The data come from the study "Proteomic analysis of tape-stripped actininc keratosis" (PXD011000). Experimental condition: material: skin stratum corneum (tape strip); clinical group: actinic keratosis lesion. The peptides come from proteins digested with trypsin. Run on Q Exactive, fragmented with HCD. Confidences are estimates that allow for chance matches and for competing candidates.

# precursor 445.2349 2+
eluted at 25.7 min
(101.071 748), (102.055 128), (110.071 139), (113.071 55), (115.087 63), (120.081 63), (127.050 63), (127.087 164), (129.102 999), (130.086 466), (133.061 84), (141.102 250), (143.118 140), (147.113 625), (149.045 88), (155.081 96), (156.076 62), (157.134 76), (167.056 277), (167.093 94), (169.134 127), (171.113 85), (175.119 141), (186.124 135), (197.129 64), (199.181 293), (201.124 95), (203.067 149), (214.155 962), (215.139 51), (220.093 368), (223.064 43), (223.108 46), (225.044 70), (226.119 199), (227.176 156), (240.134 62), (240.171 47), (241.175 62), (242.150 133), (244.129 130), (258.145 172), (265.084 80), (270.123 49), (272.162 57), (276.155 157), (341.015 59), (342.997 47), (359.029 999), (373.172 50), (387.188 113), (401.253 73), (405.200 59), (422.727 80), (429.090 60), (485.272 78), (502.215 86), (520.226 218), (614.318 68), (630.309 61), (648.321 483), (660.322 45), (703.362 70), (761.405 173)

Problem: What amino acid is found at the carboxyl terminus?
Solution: K, lysine.

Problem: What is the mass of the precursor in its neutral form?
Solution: In daltons, 888.455, from (m/z − 1.00728) × 2.

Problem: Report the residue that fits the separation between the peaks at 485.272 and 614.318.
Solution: A residue mass of 129.043, that of glutamate (E), matches the observed gap of 129.046.

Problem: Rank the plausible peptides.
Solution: [+57.0215]-ALKDEEK
Confidence: 85%

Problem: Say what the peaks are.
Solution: 147.113 is y1, 276.155 is y2, 405.200 is y3, 520.226 is y4, 648.321 is y5, 761.405 is y6, 242.150 is b2, 485.272 is b4, 614.318 is b5, 129.102 is y1-H2O, 130.086 is y1-NH3, 258.145 is y2-H2O, 387.188 is y3-H2O, 502.215 is y4-H2O, 630.309 is y5-H2O, 101.071 is a1, 214.155 is a2, 244.129 is int(KD), 373.172 is int(KDE), 102.055 is E immonium

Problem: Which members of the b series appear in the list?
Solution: b2, b4 and b5.

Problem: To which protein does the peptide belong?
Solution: Tropomyosin alpha-3 chain (TPM3, P06753), residues 135 to 141; the same sequence is also encoded elsewhere (other genes: 1).

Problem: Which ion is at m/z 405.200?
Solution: At m/z 405.200: y3, corresponding to the last 3 residues (EEK), charge 1+.

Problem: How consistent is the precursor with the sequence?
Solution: The m/z calculates to 445.2349, so the error is 0.0 ppm.